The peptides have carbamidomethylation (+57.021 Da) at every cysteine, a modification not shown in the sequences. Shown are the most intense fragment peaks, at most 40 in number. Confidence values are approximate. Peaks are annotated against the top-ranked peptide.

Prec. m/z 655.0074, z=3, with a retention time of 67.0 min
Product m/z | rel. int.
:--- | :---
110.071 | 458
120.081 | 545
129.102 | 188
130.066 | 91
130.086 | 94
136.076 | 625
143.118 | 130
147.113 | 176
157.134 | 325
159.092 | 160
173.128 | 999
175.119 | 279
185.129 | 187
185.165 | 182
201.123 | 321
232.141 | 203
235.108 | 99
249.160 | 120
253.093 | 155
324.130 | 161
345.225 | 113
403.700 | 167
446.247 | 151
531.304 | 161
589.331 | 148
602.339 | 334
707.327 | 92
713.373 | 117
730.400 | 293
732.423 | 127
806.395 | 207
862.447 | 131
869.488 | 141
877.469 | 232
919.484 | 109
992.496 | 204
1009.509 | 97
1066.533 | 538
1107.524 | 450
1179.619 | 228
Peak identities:
m/z 175.119: y1
m/z 589.331: y5
m/z 862.447: y7
m/z 1009.509: y8
m/z 1066.533: y9
m/z 1179.619: y10
m/z 185.129: b2
m/z 992.496: y8-NH3
m/z 157.134: a2
m/z 235.108: internal AY
m/z 253.093: internal DH
m/z 324.130: internal ADH
m/z 110.071: immonium H
m/z 120.081: immonium F
m/z 136.076: immonium Y
m/z 159.092: immonium W
Top hit: LAYIADHLGFSWTELAR
How sure: high
Modified residues: none | Elemental formula: C92H135N23O25 | Theoretical neutral mass: 1961.9999 Da | Precursor error: +0.2 ppm | Backbone bonds with an ion: 7 of 16 | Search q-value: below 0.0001 | Order taken from the database: L1-A2, Y3-H7, S11-W12, T13-A16
Probable co-eluting peptide: SLDDFQAWLGR, 2+, precursor 654.32. Ions: b2 201.123, y2 232.141, y3 345.225, y4 531.304, y5 602.339, y6 730.400, y7 877.469, y9 1107.524

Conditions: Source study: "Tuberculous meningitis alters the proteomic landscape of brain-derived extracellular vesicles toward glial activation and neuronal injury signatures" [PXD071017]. Organism: Oryctolagus cuniculus. Conditions of this sample: material: brain-derived extracellular vesicles. The proteins had been digested by trypsin. For these measurements the instrument was Orbitrap Exploris 240.